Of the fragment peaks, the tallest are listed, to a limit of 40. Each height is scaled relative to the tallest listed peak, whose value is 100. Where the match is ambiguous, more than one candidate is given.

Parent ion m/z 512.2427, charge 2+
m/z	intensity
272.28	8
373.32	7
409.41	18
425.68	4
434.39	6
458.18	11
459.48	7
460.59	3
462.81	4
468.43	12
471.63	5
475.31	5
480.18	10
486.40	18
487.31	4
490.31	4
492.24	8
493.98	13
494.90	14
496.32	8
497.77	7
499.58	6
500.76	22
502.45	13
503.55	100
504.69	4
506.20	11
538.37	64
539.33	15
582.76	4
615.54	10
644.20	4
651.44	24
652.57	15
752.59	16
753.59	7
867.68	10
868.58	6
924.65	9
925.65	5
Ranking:
1) LGESVESM(+15.99)R	favoured, 80%
Observed mass: 1022.471 Da
Ion assignments:
a3+	272.28
y3+	409.41
b5-H2O+	468.43
b5+	486.40
b5+ 13C	487.31
precursor-H2O++	503.55
y4+	538.37
y4+ 13C	539.33
b6+	615.54

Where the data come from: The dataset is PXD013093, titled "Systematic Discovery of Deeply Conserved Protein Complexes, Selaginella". Organism(s): Selaginella moellendorffii. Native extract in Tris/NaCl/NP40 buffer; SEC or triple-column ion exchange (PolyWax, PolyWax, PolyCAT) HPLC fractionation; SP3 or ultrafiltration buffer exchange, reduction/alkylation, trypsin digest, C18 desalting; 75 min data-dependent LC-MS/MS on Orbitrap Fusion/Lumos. Recorded for this sample: run type: fraction series; material: green tissue; extract: native protein extract, size exclusion chromatography; fraction: SEC fraction 30. Digestion protease: trypsin. Acquisition instrument: Orbitrap Fusion Lumos. Expect fragment mass errors of up to 0.5 m/z.